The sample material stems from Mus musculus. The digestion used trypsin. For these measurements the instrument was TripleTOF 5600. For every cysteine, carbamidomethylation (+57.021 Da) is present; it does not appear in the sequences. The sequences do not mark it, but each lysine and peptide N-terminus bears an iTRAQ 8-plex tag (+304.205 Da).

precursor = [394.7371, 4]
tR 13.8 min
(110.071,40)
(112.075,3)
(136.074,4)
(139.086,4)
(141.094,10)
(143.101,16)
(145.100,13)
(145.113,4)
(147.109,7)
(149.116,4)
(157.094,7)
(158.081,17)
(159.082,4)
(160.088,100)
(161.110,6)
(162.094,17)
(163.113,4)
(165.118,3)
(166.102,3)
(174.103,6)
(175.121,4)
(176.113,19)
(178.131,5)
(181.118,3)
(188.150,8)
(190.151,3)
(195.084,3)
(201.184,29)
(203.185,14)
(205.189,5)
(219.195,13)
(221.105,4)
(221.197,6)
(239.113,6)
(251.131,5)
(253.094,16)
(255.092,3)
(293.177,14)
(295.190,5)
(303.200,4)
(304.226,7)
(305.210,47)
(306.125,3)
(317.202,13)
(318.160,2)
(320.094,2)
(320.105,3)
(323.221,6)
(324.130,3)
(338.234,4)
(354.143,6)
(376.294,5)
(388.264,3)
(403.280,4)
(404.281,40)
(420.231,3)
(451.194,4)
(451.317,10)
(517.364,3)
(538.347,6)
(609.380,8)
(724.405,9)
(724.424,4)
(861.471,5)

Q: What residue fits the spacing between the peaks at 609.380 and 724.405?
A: Measured gap 115.025 versus residue mass 115.027: a match to aspartate (D).

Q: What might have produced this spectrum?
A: VLPTHDASK, 99%

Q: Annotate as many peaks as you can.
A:
| m/z | ion |
|---|---|
| 305.210 | whole tag |
| 404.281 | b1 |
| 110.071 | imm. H |
| 451.317 | y1 |
| 724.405 | y4 |
| 609.380 | y3 |
| 538.347 | y2 |
| 861.471 | y5 |
| 517.364 | b2 |

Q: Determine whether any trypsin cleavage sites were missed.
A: None were missed.